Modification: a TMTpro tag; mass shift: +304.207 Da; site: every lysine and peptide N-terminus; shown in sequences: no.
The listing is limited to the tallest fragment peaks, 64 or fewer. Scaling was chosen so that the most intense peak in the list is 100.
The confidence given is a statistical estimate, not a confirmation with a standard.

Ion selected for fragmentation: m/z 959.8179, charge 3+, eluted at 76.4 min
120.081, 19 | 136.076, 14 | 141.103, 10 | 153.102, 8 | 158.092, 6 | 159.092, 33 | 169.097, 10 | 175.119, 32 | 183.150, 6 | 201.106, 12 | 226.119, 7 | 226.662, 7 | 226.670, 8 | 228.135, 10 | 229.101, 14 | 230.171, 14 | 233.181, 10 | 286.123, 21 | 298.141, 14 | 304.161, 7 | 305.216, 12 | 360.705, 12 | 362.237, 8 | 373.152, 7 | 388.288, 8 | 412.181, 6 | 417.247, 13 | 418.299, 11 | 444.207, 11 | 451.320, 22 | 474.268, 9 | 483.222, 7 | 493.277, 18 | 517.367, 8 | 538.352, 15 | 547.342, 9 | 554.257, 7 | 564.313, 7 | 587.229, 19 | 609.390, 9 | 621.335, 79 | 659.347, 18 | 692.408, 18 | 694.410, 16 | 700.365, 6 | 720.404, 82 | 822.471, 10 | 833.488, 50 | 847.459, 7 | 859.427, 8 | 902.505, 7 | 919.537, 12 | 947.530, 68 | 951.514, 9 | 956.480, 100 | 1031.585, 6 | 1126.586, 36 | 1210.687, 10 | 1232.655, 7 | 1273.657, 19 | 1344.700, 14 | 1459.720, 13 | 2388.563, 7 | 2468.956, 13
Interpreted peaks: 175.12 y1; 304.16 y2; 474.27 y4; 659.35 y6; 859.43 y8; 956.48 y9; 1126.59 y11; 1273.66 y12; 1344.70 y13; 1459.72 y14; 362.24 b1; 493.28 b2; 621.34 b3; 720.40 b4; 833.49 b5; 947.53 b6; 1232.66 b9; 158.09 y1-NH3; 692.41 a4; 919.54 a6; 141.10 int(PA-CO); 169.10 int(PA); 201.11 int(PM-CO); 228.14 int(QV); 229.10 int(PM); 286.12 int(PMG); 298.14 int(PAE); 373.15 int(WDA); 412.18 int(PAEN); 483.22 int(PAENA); 554.26 int(PAENAA); 587.23 int(PMGWD); 120.08 imm. F; 159.09 imm. W; 305.22 tag ion
Candidate: GMQVINPMGWDAFGLPAENAAVER
Conf.: 99%
Precursor error: +1.5 ppm; Cleavages seen: 17 of 23; From protein: Leucine--tRNA ligase, mitochondrial (LARS2, Q15031); Residues: 119-142; Protein's organism: Homo sapiens; Order not fixed by the main ion series: P7-G9, G14-L15, A17-E18, N19-A20, A21-V22

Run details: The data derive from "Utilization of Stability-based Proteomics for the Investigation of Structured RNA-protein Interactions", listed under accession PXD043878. Sample from Homo sapiens. The sample: strain: LNCaP; material: nuclear lysate. Digestion of the proteins employed trypsin. The fragmentation method was HCD, and the measurements were made on Orbitrap Exploris 480.